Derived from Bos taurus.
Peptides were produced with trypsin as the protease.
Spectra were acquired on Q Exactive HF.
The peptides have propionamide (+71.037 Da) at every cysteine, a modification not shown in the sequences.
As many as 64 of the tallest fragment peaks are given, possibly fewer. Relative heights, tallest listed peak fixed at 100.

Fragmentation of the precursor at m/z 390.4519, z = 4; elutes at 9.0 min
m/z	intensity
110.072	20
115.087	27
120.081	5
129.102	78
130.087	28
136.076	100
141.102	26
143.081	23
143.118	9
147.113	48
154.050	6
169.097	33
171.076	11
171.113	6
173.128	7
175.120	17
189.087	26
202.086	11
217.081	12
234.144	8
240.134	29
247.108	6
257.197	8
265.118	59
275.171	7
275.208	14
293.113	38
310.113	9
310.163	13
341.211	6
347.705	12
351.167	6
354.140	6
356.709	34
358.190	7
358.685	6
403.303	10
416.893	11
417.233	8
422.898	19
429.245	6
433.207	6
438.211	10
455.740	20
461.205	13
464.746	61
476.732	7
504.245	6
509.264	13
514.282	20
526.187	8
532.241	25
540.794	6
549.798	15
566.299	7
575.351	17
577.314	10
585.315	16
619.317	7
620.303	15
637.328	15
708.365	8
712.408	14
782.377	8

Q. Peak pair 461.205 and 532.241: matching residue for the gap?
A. The distance between the peaks is 71.036, which fits the residue mass of alanine (A), 71.037.

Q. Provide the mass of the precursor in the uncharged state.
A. Applying (m/z − 1.00728) × 4 yields 1557.778 Da.

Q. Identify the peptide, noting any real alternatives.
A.
1) YEPAAVSEHGDKKK (99%)

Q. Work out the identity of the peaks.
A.
136.076,imm(Y)
129.102,y1-H2O
464.746,y8 2+
265.118,a2
147.113,y1
293.113,b2
356.709,y6 2+
169.097,int. PA
240.134,int. PAA
130.087,y1-NH3
115.087,int. AA-CO
189.087,int. SE-CO
141.102,int. PA-CO
532.241,b5
143.081,int. AA
455.740,y8-H2O 2+
514.282,y9 2+
110.072,imm(H)
422.898,y12 3+
575.351,y5
585.315,y11 2+
549.798,y10 2+
712.408,y6
275.208,y2
461.205,b4
310.163,y8 3+
217.081,int. SE
347.705,y6-H2O 2+
438.211,int. HGDK
403.303,y3
143.118,int. AV-CO
310.113,int. HGD
257.197,y2-H2O
433.207,a4
504.245,a5
171.113,int. AV
540.794,y10-H2O 2+
429.245,int. GDKK
354.140,int. SEH

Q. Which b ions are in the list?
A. b2, b4 and b5.

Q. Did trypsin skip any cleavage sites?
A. Number missed: 2, directly after K12 and K13.